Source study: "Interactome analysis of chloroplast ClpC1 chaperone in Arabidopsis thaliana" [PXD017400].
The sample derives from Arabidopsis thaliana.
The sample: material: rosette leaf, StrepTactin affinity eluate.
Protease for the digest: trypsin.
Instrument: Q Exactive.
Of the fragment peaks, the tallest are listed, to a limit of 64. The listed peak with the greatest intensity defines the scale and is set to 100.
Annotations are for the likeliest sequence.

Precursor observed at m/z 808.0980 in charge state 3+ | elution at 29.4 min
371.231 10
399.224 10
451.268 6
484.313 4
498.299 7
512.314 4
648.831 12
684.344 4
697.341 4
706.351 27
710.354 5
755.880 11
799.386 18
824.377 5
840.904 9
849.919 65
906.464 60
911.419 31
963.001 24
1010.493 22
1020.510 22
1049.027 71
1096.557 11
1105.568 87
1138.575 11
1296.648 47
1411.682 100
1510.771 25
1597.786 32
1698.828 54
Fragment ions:
| m/z | ion |
|---|---|
| 451.268 | y3 +LYR |
| 710.354 | y6 +GSD |
| 824.377 | y7 +N |
| 911.419 | y8 +S |
| 1010.493 | y9 +V |
| 1138.575 | y10 +K |
| 1296.648 | y12 +GT |
| 648.831 | y12^2+ |
| 1411.682 | y13 +N[Deamidated] |
| 706.351 | y13^2+ |
| 1510.771 | y14 +V |
| 755.880 | y14^2+ |
| 1597.786 | y15 +S |
| 799.386 | y15^2+ |
| 1698.828 | y16 +T |
| 849.919 | y16^2+ |
| 906.464 | y17^2+ +I |
| 963.001 | y18^2+ +I |
| 1020.510 | y19^2+ +D |
| 1049.027 | y20^2+ +G |
| 1105.568 | y21^2+ +L |
| 498.299 | b5 |
| 697.341 | y13-H2O^2+ |
| 840.904 | y16-H2O^2+ |
| 1096.557 | y21-H2O^2+ |
| 399.224 | internal-LGDI |
Possible identities:
- LVLGDIITSVN[Deamidated]GTKVSNGSDLYR: 99%
Mods: deamidation on N11
Molecular formula: C105H176N28O37
Mass error: -1.2 ppm
Bonds covered: 16 of 22
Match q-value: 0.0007
From protein: Protease Do-like 1, chloroplastic (DEGP1, O22609)
Taxon: Arabidopsis thaliana
Neutral mass: 2421.272 Da
Order not shown by the fragments: L1-V2, G12-T13, G18-D20, L21-R23